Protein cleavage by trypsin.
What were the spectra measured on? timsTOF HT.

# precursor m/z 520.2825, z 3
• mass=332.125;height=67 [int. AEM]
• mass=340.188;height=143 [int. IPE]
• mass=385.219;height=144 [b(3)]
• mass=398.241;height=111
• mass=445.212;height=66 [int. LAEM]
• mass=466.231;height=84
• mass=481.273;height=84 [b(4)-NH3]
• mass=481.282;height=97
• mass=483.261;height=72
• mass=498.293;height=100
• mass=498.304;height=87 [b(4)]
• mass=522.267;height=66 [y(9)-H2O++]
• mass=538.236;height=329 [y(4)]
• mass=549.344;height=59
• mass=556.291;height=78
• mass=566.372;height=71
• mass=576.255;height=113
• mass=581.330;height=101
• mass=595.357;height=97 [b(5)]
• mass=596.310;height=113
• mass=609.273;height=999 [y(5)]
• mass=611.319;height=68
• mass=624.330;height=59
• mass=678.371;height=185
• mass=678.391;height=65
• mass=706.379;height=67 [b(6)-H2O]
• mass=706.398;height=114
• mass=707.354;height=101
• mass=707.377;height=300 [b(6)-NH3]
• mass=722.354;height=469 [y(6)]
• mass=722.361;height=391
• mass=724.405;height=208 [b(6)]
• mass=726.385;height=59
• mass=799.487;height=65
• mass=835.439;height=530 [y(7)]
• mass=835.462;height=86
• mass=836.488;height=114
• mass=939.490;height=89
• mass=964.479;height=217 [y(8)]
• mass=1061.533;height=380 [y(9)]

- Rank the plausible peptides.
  {"QKQIPEILAEMMK": 0.99}

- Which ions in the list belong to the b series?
  b3, b4, b5 and b6.

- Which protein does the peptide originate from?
  DUF4136 domain-containing protein (D1632_07305, A0A3M7L9H9), residues 155 to 167; it is shared, with other genes numbering 1.

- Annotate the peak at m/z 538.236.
  The ion y(4) gives the peak at m/z 538.236; it corresponds to the last 4 residues (EMMK), charge 1+.